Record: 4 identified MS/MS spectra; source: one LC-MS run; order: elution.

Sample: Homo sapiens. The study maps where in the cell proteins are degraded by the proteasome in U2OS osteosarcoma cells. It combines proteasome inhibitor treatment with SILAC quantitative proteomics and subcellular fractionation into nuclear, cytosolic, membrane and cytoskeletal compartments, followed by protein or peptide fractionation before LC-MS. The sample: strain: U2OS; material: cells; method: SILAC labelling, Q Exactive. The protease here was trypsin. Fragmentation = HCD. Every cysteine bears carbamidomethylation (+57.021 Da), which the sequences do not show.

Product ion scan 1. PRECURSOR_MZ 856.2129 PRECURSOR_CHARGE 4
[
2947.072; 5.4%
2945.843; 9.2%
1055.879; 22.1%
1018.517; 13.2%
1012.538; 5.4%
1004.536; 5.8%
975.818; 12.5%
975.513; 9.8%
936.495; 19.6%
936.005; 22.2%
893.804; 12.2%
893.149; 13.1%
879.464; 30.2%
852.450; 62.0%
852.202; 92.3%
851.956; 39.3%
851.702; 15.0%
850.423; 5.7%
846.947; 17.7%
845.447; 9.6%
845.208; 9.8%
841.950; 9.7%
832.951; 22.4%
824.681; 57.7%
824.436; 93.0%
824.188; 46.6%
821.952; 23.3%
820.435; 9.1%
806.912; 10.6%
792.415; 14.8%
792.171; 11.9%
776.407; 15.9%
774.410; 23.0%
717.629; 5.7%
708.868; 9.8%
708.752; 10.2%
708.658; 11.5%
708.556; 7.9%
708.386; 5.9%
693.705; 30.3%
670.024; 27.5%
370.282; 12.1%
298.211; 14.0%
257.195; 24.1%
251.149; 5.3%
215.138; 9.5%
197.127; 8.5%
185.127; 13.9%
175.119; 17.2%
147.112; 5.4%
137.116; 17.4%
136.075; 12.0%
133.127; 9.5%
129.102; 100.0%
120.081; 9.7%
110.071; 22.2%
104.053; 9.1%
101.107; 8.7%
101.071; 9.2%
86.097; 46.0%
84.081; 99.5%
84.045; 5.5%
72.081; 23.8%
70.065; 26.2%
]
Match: KKLEMDLKDLEAHIDSANKNRDEAIKQLR [90%]
Modified residues: none
Chemical formula: C145H249N45O48S
Calculated monoisotopic mass: 3420.8147 Da
Protein: Myosin-9 (MYH9, P35579)
Interpreted peaks:
[
2947.072; 5.4% [unknown]
2945.843; 9.2% [unknown]
1055.879; 22.1% [y27+++]
1018.517; 13.2% [unknown]
1012.538; 5.4% [unknown]
1004.536; 5.8% [y17++]
975.818; 12.5% [unknown]
975.513; 9.8% [unknown]
936.495; 19.6% [unknown]
936.005; 22.2% [y16++]
893.804; 12.2% [unknown]
893.149; 13.1% [y23+++]
879.464; 30.2% [y15++]
852.450; 62.0% [prec-NH3++++ 2nd isotope]
852.202; 92.3% [prec-NH3++++ isotope]
851.956; 39.3% [prec-NH3++++]
851.702; 15.0% [prec-H2O++++]
850.423; 5.7% [unknown]
846.947; 17.7% [unknown]
845.447; 9.6% [unknown]
845.208; 9.8% [unknown]
841.950; 9.7% [unknown]
832.951; 22.4% [b14++]
824.681; 57.7% [unknown]
824.436; 93.0% [b14-NH3++]
824.188; 46.6% [y28++++]
821.952; 23.3% [y14++]
820.435; 9.1% [unknown]
806.912; 10.6% [unknown]
792.415; 14.8% [unknown]
792.171; 11.9% [unknown]
776.407; 15.9% [b13++]
774.410; 23.0% [y20+++]
717.629; 5.7% [unknown]
708.868; 9.8% [unknown]
708.752; 10.2% [unknown]
708.658; 11.5% [unknown]
708.556; 7.9% [unknown]
708.386; 5.9% [unknown]
693.705; 30.3% [y18+++]
670.024; 27.5% [y17+++]
370.282; 12.1% [b3]
298.211; 14.0% [unknown]
257.195; 24.1% [b2]
251.149; 5.3% [internal-HI]
215.138; 9.5% [unknown]
197.127; 8.5% [unknown]
185.127; 13.9% [internal-AI]
175.119; 17.2% [y1]
147.112; 5.4% [unknown]
137.116; 17.4% [unknown]
136.075; 12.0% [unknown]
133.127; 9.5% [unknown]
129.102; 100.0% [b2++]
120.081; 9.7% [unknown]
110.071; 22.2% [imm. H]
104.053; 9.1% [imm. M]
101.107; 8.7% [a1]
101.071; 9.2% [imm. Q]
86.097; 46.0% [imm. L/I]
84.081; 99.5% [imm. K-NH3]
84.045; 5.5% [imm. E-H2O]
72.081; 23.8% [unknown]
70.065; 26.2% [unknown]
]

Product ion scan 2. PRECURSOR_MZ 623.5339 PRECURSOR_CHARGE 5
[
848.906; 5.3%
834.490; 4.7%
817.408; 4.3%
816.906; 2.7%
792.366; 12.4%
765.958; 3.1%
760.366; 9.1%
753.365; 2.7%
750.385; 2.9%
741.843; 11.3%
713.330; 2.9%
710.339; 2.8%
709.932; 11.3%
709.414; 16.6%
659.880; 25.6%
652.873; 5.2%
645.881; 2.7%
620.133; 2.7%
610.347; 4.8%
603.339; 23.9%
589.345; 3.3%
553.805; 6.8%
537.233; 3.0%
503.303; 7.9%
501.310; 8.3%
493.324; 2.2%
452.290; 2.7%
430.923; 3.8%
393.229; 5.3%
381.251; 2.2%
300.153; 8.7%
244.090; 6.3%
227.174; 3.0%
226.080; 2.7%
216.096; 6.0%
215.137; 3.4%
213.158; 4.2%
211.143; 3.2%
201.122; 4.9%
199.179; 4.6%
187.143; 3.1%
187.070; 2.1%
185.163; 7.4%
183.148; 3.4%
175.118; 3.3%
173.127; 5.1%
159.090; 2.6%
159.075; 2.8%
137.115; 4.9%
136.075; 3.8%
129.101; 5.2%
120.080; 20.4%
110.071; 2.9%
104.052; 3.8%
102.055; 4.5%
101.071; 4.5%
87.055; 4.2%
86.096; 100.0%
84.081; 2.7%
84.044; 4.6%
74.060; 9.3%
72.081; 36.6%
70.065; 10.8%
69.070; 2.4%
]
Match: ARGFFKKGDVVIVLTGWRPGSGFTNTM(ox)R [90%]
Modified residues: oxidation on M27
Chemical formula: C141H221N41O37S
Calculated monoisotopic mass: 3112.6393 Da
Protein: Pyruvate kinase PKM (PKM, P14618)
Interpreted peaks:
[
848.906; 5.3% [y15++]
834.490; 4.7% [unknown]
817.408; 4.3% [y15-CH4SO++ isotope]
816.906; 2.7% [y15-CH4SO++]
792.366; 12.4% [y14++]
765.958; 3.1% [b14++]
760.366; 9.1% [y14-CH4SO++]
753.365; 2.7% [unknown]
750.385; 2.9% [unknown]
741.843; 11.3% [y13++]
713.330; 2.9% [y12++]
710.339; 2.8% [unknown]
709.932; 11.3% [unknown]
709.414; 16.6% [b13++]
659.880; 25.6% [b12++]
652.873; 5.2% [unknown]
645.881; 2.7% [unknown]
620.133; 2.7% [unknown]
610.347; 4.8% [unknown]
603.339; 23.9% [b11++]
589.345; 3.3% [unknown]
553.805; 6.8% [b10++]
537.233; 3.0% [unknown]
503.303; 7.9% [unknown]
501.310; 8.3% [unknown]
493.324; 2.2% [unknown]
452.290; 2.7% [unknown]
430.923; 3.8% [unknown]
393.229; 5.3% [unknown]
381.251; 2.2% [unknown]
300.153; 8.7% [unknown]
244.090; 6.3% [unknown]
227.174; 3.0% [unknown]
226.080; 2.7% [unknown]
216.096; 6.0% [internal-TN]
215.137; 3.4% [internal-LT]
213.158; 4.2% [internal-VI]
211.143; 3.2% [unknown]
201.122; 4.9% [unknown]
199.179; 4.6% [unknown]
187.143; 3.1% [internal-LT-CO]
187.070; 2.1% [unknown]
185.163; 7.4% [internal-VI-CO]
183.148; 3.4% [unknown]
175.118; 3.3% [y1]
173.127; 5.1% [unknown]
159.090; 2.6% [imm. W]
159.075; 2.8% [internal-TG]
137.115; 4.9% [unknown]
136.075; 3.8% [unknown]
129.101; 5.2% [unknown]
120.080; 20.4% [imm. F]
110.071; 2.9% [unknown]
104.052; 3.8% [imm. M]
102.055; 4.5% [unknown]
101.071; 4.5% [unknown]
87.055; 4.2% [imm. N]
86.096; 100.0% [imm. L/I]
84.081; 2.7% [imm. K-NH3]
84.044; 4.6% [unknown]
74.060; 9.3% [imm. T]
72.081; 36.6% [imm. V]
70.065; 10.8% [imm. P]
69.070; 2.4% [unknown]
]

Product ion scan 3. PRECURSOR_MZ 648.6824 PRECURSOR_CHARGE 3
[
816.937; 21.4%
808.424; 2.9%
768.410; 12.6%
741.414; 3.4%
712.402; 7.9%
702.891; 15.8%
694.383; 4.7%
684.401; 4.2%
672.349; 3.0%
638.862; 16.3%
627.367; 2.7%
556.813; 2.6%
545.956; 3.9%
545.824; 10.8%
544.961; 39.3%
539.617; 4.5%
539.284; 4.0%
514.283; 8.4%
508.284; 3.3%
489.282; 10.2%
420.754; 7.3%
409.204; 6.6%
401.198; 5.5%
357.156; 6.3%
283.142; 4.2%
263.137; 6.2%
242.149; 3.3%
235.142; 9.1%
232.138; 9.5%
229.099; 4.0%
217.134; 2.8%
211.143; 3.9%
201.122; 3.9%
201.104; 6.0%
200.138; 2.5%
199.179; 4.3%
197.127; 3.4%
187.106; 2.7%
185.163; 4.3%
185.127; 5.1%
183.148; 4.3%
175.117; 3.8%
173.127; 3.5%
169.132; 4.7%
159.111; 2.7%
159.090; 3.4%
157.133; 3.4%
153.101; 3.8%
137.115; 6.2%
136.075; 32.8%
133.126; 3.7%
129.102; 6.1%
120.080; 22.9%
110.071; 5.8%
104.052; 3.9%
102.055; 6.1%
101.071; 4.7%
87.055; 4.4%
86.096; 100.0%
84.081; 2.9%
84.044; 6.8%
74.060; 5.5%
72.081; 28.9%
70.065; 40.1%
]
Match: (pyro)-QSLPMQWLHRPLLEGR [99%]
Modified residues: cyclisation to pyroglutamate on the N-terminus
Chemical formula: C88H138N26O22S
Calculated monoisotopic mass: 1943.0200 Da
Protein: E3 ubiquitin-protein ligase listerin (LTN1, O94822)
Interpreted peaks:
[
816.937; 21.4% [y13++]
808.424; 2.9% [y13-NH3++]
768.410; 12.6% [y12++]
741.414; 3.4% [unknown]
712.402; 7.9% [unknown]
702.891; 15.8% [y11++]
694.383; 4.7% [y11-NH3++]
684.401; 4.2% [y6]
672.349; 3.0% [unknown]
638.862; 16.3% [y10++]
627.367; 2.7% [unknown]
556.813; 2.6% [unknown]
545.956; 3.9% [unknown]
545.824; 10.8% [y9++]
544.961; 39.3% [y13+++]
539.617; 4.5% [unknown]
539.284; 4.0% [unknown]
514.283; 8.4% [unknown]
508.284; 3.3% [unknown]
489.282; 10.2% [y8++]
420.754; 7.3% [y7++]
409.204; 6.6% [b4]
401.198; 5.5% [unknown]
357.156; 6.3% [internal-PMQ]
283.142; 4.2% [unknown]
263.137; 6.2% [unknown]
242.149; 3.3% [unknown]
235.142; 9.1% [unknown]
232.138; 9.5% [y2]
229.099; 4.0% [internal-PM]
217.134; 2.8% [unknown]
211.143; 3.9% [internal-LP]
201.122; 3.9% [internal-SL]
201.104; 6.0% [internal-PM-CO]
200.138; 2.5% [unknown]
199.179; 4.3% [unknown]
197.127; 3.4% [unknown]
187.106; 2.7% [unknown]
185.163; 4.3% [unknown]
185.127; 5.1% [unknown]
183.148; 4.3% [internal-LP-CO]
175.117; 3.8% [y1]
173.127; 3.5% [internal-SL-CO]
169.132; 4.7% [unknown]
159.111; 2.7% [unknown]
159.090; 3.4% [imm. W]
157.133; 3.4% [unknown]
153.101; 3.8% [unknown]
137.115; 6.2% [unknown]
136.075; 32.8% [unknown]
133.126; 3.7% [unknown]
129.102; 6.1% [unknown]
120.080; 22.9% [unknown]
110.071; 5.8% [imm. H]
104.052; 3.9% [imm. M]
102.055; 6.1% [imm. E]
101.071; 4.7% [imm. Q]
87.055; 4.4% [unknown]
86.096; 100.0% [imm. L/I]
84.081; 2.9% [unknown]
84.044; 6.8% [a1]
74.060; 5.5% [unknown]
72.081; 28.9% [unknown]
70.065; 40.1% [imm. P]
]

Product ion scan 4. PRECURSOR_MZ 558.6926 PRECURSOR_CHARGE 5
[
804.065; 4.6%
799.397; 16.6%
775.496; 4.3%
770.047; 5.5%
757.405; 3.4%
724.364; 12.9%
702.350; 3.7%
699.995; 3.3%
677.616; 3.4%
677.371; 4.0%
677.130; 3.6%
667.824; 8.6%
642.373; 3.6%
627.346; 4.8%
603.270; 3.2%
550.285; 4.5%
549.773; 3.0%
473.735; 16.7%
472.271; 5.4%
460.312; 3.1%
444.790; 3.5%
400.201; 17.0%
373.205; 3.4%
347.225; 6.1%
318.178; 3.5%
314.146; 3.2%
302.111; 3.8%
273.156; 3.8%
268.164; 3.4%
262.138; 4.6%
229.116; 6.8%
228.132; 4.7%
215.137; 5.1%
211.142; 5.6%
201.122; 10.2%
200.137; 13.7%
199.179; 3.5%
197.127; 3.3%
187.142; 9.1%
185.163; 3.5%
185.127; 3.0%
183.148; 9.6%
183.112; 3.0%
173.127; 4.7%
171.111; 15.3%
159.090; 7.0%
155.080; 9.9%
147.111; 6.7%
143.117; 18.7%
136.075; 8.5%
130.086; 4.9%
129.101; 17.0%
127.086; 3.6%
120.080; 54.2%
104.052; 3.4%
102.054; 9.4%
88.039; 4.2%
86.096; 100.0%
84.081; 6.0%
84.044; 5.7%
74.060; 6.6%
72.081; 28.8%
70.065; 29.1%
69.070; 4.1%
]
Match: IGPITPLEFYREHVKPLFNM(ox)EDK [90%]
Modified residues: oxidation on M20
Chemical formula: C129H197N31O36S
Calculated monoisotopic mass: 2788.4258 Da
Protein: Bleomycin hydrolase (BLMH, Q13867)
Interpreted peaks:
[
804.065; 4.6% [unknown]
799.397; 16.6% [unknown]
775.496; 4.3% [unknown]
770.047; 5.5% [y18+++]
757.405; 3.4% [unknown]
724.364; 12.9% [unknown]
702.350; 3.7% [unknown]
699.995; 3.3% [y16+++]
677.616; 3.4% [unknown]
677.371; 4.0% [unknown]
677.130; 3.6% [unknown]
667.824; 8.6% [unknown]
642.373; 3.6% [unknown]
627.346; 4.8% [unknown]
603.270; 3.2% [unknown]
550.285; 4.5% [unknown]
549.773; 3.0% [unknown]
473.735; 16.7% [unknown]
472.271; 5.4% [unknown]
460.312; 3.1% [unknown]
444.790; 3.5% [unknown]
400.201; 17.0% [unknown]
373.205; 3.4% [unknown]
347.225; 6.1% [unknown]
318.178; 3.5% [unknown]
314.146; 3.2% [unknown]
302.111; 3.8% [unknown]
273.156; 3.8% [unknown]
268.164; 3.4% [b3]
262.138; 4.6% [y2]
229.116; 6.8% [unknown]
228.132; 4.7% [unknown]
215.137; 5.1% [internal-IT]
211.142; 5.6% [internal-PI]
201.122; 10.2% [unknown]
200.137; 13.7% [unknown]
199.179; 3.5% [unknown]
197.127; 3.3% [internal-IT-H2O]
187.142; 9.1% [internal-IT-CO]
185.163; 3.5% [unknown]
185.127; 3.0% [unknown]
183.148; 9.6% [internal-PI-CO]
183.112; 3.0% [unknown]
173.127; 4.7% [unknown]
171.111; 15.3% [b2]
159.090; 7.0% [unknown]
155.080; 9.9% [internal-GP]
147.111; 6.7% [y1]
143.117; 18.7% [a2]
136.075; 8.5% [imm. Y]
130.086; 4.9% [y1-NH3]
129.101; 17.0% [y1-H2O]
127.086; 3.6% [internal-GP-CO]
120.080; 54.2% [imm. F]
104.052; 3.4% [imm. M]
102.054; 9.4% [imm. E]
88.039; 4.2% [imm. D]
86.096; 100.0% [imm. L/I]
84.081; 6.0% [imm. K-NH3]
84.044; 5.7% [imm. E-H2O]
74.060; 6.6% [y1++]
72.081; 28.8% [imm. V]
70.065; 29.1% [imm. P]
69.070; 4.1% [unknown]
]